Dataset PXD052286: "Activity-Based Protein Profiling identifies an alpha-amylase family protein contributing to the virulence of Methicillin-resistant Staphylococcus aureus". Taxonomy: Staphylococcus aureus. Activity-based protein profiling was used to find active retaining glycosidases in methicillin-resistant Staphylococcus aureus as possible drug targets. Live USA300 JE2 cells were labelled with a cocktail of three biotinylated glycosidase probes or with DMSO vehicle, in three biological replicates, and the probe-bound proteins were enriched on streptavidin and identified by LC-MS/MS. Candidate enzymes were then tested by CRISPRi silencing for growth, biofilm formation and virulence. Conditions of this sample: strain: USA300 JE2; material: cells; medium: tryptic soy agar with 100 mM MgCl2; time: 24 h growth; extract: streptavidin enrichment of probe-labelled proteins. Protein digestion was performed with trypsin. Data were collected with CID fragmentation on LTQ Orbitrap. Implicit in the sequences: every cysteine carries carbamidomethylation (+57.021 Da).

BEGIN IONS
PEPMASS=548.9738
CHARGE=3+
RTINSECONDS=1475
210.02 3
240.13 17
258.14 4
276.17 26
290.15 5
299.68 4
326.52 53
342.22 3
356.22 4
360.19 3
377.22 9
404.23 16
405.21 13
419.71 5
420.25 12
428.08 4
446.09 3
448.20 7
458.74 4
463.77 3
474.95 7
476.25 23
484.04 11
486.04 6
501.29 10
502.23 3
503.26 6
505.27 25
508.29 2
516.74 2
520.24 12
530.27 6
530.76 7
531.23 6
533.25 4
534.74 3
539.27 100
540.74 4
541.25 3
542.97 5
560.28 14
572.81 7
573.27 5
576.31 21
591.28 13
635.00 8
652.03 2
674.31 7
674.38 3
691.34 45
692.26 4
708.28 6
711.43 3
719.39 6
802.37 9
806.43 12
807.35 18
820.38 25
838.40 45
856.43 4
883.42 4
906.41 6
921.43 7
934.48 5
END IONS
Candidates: {"HLHIPLQSGSDTVLK": 0.90}
Mods: none; Molecular formula: C73H121N21O22; Monoisotopic mass: 1643.8995 Da; Mass error: +0.0 ppm; Matched intensity: 10%; Bonds covered: 5 of 14; Stretches of unproven order: H1-I4, G9-K15
Fragment assignments:
719.39,y7
806.43,y8
934.48,y9
572.81,y11^2
501.29,b4
299.68,b5^2
711.43,b6
356.22,b6^2
420.25,b7^2
463.77,b8^2
458.74,y9-H2O^2
542.97,prec-H2O^3